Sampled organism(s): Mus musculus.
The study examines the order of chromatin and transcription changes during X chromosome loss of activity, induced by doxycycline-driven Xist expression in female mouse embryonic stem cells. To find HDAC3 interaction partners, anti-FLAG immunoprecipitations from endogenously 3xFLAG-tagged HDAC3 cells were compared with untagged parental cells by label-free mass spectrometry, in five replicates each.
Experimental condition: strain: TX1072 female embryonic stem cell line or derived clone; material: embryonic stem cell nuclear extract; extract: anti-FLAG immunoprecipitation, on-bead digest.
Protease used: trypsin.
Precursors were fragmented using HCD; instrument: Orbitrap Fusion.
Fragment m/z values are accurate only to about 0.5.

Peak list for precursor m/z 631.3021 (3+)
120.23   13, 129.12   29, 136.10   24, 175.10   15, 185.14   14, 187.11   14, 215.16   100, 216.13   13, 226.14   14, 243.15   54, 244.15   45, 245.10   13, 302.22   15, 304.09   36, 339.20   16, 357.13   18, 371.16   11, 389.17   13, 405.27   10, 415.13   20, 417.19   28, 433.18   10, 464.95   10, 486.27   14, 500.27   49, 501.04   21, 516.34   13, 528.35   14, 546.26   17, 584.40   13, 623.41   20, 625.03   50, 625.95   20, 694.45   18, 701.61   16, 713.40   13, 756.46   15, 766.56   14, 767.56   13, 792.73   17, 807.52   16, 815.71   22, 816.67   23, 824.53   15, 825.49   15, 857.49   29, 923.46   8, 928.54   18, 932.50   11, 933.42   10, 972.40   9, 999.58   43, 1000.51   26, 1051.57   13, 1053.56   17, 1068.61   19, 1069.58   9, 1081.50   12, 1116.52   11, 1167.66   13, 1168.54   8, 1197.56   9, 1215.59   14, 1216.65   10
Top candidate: IEGDMIVC[+31.9898]AAYAHELPK
How sure: 90%
PTMs: dioxidation on C8; Calculated mass: 1890.8856 Da; Precursor mass error: -0.6 ppm; Explained intensity: 48%; Organism: Mus musculus
Matched peaks: 215.16 -> a2; 243.15 -> b2; 625.03 -> precursor-H2O+++; 500.27 -> y9++; 244.15 -> y2; 999.58 -> y9; 857.49 -> y7; 129.12 -> y1-H2O; 1000.51 -> y9 isotope; 136.10 -> immonium Y; 415.13 -> b4; 623.41 -> y5; 928.54 -> y8; 694.45 -> y6; 546.26 -> b5; 1215.59 -> y11-H2O; 486.27 -> y4; 1116.52 -> y10-H2O; 1216.65 -> y11-H2O isotope; 464.95 -> y8++